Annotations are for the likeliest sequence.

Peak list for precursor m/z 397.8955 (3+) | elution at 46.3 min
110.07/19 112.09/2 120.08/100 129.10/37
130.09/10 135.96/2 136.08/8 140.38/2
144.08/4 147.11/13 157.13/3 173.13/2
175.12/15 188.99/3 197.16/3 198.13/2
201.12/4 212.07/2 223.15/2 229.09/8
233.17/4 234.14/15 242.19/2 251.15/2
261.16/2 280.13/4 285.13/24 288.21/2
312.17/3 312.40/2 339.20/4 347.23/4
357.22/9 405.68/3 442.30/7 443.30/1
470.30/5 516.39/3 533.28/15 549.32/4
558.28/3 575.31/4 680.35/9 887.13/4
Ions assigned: 120.08 = imm(F) | 129.10 = y1-H2O | 130.09 = y1-NH3 | 147.11 = y1 | 173.13 = int. LS-CO | 201.12 = int. LS | 229.09 = int. NN | 234.14 = y2 | 242.19 = b2 | 339.20 = b3-H2O | 347.23 = y3 | 357.22 = b3 | 442.30 = a4 | 470.30 = b4 | 558.28 = y5-NH3 | 575.31 = y5
Best hit: KLDIFNNLSK
Estimated confidence: 99%
Also possible: nothing close
Mods: none | Formula: C54H90N14O16 | Monoisotopic mass: 1190.6659 Da | Explained intensity: 61%

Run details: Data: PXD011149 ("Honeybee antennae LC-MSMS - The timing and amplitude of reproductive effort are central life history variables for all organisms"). Sample species: Apis mellifera. The proteins underwent trypsin digestion. Data acquired on Q Exactive.